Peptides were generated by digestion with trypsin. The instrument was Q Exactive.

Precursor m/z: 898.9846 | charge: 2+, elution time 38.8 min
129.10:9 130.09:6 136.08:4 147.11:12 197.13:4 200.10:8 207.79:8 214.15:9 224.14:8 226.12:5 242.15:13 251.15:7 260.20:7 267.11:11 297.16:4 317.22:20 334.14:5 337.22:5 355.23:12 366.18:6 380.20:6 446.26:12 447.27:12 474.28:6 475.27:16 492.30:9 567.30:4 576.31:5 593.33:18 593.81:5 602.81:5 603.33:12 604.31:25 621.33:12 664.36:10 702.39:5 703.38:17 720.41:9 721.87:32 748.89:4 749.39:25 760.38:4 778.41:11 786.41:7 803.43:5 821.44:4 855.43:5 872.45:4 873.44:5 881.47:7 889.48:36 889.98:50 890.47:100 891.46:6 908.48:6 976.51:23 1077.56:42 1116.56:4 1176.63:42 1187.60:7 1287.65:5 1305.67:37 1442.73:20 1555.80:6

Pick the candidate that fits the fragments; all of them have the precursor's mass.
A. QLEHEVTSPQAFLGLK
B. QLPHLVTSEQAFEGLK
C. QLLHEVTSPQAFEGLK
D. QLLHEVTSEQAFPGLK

(C)

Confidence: confident, 99%
Marked peaks: y1-H2O 129.10 | y1-NH3 130.09 | y1 147.11 | internal QA 200.10 | a2 214.15 | b2-H2O 224.14 | internal PQ 226.12 | b2 242.15 | internal LH 251.15 | y2 260.20 | internal HE 267.11 | internal PQA 297.16 | y3 317.22 | internal FEG 334.14 | b3-H2O 337.22 | b3 355.23 | internal HEV 366.18 | internal LHE 380.20 | y4 446.26 | b4-H2O 474.28 | b4-NH3 475.27 | b4 492.30 | b10++ 567.30 | y5-NH3 576.31 | y5 593.33 | b11-H2O++ 593.81 | b11++ 602.81 | b5-H2O 603.33 | b5-NH3 604.31 | b5 621.33 | y6 664.36 | b6-H2O 702.39 | b6-NH3 703.38 | b6 720.41 | y13++ 721.87 | b14-H2O++ 760.38 | y14++ 778.41 | b7 821.44 | y8-NH3 872.45 | y8 889.48 | parent-H2O++ 889.98 | parent-NH3++ 890.47 | b8-NH3 891.46 | b8 908.48 | y9 976.51 | y10 1077.56 | b10-NH3 1116.56 | y11 1176.63 | b11-NH3 1187.60 | y12-H2O 1287.65 | y12 1305.67 | y13 1442.73 | y14 1555.80